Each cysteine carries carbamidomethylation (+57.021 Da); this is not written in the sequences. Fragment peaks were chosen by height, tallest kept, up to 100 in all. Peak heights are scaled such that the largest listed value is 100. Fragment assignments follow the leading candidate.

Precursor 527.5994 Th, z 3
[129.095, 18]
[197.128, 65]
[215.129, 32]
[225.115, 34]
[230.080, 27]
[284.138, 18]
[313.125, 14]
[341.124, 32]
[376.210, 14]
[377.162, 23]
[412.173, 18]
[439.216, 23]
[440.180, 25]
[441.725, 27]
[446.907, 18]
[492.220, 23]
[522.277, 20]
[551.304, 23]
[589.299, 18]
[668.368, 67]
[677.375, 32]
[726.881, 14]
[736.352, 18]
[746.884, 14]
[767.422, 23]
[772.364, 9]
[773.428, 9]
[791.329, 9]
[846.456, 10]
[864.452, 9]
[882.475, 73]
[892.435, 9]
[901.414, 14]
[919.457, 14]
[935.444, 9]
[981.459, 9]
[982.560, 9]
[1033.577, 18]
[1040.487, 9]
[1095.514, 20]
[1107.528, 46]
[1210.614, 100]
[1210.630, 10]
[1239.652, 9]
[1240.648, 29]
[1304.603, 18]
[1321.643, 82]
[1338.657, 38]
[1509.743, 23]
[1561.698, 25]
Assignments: 439.22 y3, 441.73 y7(2+), 668.37 y5, 767.42 y6, 864.45 y7-H2O, 1210.61 y10, 1321.64 y11-NH3, 1338.66 y11
Match: ELQDNVDVTKYEK
P(correct): 98%
Molecular formula: C68H109N17O26
Mass error: +2.2 ppm
Bond coverage: 6 of 12
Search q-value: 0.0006
Residues whose order the peaks leave open: E1-L2, D4-V6, T9-K10, Y11-K13

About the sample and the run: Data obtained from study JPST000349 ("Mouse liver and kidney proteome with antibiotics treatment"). The sample was prepared from Mus musculus. The study asks how dysbiosis (altered gut flora, for example after antibiotic treatment) changes protein levels in mouse liver and kidney, focusing on drug-metabolizing enzymes and transporters relevant to pharmacokinetics. Recorded for this sample: material: liver. Protease for the digest: trypsin. Acquisition instrument: TripleTOF 5600.